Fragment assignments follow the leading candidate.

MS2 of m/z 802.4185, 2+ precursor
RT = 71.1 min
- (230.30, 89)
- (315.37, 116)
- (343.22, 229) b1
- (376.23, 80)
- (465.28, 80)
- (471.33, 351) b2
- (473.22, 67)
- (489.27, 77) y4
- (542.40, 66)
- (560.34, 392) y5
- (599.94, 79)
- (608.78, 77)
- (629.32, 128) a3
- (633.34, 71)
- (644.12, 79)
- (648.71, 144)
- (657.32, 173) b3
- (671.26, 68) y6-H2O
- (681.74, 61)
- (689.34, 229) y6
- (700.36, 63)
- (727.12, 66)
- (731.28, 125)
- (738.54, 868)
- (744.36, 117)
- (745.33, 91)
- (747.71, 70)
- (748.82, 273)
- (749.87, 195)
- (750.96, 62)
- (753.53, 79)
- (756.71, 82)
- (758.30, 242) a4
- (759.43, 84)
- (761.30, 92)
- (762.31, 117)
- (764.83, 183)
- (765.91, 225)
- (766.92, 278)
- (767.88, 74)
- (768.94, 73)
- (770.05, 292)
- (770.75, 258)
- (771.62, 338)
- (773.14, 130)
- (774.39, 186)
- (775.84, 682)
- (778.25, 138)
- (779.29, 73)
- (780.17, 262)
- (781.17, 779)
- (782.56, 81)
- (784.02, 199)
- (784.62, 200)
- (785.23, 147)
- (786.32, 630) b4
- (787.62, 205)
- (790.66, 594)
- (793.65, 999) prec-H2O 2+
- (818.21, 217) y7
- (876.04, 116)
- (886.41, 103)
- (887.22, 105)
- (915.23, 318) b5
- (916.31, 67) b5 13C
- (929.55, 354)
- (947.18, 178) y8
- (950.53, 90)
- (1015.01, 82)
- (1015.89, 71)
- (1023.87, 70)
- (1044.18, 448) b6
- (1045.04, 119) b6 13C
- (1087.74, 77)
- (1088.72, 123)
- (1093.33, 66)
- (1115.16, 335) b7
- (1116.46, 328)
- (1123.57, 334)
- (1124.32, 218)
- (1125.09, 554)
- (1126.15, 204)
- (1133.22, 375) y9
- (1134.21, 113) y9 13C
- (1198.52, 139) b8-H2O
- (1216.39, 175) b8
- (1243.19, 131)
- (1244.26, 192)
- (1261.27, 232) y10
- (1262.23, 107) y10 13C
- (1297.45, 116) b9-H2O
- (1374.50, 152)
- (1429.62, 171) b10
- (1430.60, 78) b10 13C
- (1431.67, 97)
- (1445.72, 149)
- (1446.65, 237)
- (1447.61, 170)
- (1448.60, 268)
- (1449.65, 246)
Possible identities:
* [+229.1629]-LQWEEEATVNR (99%)
Modifications: a TMT 6/10/11-plex tag on the N-terminus
Elemental formula: C67[13C]4H111N18[15N]O23
Theoretical neutral mass: 1602.8205 Da
Matched intensity: 33%
Backbone bonds with an ion: 9 of 10
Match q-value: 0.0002
Precursor neutral mass: 1602.822 Da
Residues whose order the peaks leave open: V9-N10

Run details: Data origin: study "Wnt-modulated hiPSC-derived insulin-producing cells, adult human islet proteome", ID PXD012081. The sample material stems from Homo sapiens. Experimental condition: run type: fraction series; material: hiPSC-derived pancreatic endocrine cells and adult pancreatic islets (mixed in TMT pool); extract: basic pH reversed-phase peptide fraction. Proteins were proteolysed with trypsin. Instrument used: Orbitrap Fusion. Fragmentation used: CID. Fragment m/z values are accurate only to about 0.5.